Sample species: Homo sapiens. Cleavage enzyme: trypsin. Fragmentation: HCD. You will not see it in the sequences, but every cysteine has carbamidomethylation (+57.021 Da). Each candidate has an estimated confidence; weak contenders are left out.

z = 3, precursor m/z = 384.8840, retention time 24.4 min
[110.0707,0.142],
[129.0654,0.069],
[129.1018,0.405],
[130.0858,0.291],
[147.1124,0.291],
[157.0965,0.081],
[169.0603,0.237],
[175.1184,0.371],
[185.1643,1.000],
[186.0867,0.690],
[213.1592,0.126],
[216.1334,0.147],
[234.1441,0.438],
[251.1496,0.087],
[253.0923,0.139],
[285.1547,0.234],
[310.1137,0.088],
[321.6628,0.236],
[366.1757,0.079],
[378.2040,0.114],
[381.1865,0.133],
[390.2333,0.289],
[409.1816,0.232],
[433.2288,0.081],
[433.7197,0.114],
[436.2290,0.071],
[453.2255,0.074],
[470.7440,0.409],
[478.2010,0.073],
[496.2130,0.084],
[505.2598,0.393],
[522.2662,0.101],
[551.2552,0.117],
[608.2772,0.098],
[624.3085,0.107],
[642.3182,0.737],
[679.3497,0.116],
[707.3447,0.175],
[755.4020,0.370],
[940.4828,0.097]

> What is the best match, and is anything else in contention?
#1 LVGQIHDGVSK	0.99

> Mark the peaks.
a2 185.1643, y6 642.3182, GQ internal 186.0867, y2 234.1441, y9 2+ 470.7440, y1-H2O 129.1018, y5 505.2598, y7 755.4020, y1 147.1124, y1-NH3 130.0858, y4 390.2333, y6 2+ 321.6628, VGQ internal 285.1547, HDGV internal 409.1816, y2-H2O 216.1334, imm. H 110.0707, HD internal 253.0923, b2 213.1592, y8-NH3 2+ 433.7197, y7 2+ 378.2040, y6-H2O 624.3085, y9 940.4828, HDG internal 310.1137, IH internal 251.1496, VG internal 157.0965, y8-H2O 2+ 433.2288, IHD internal 366.1757, GQIH internal 436.2290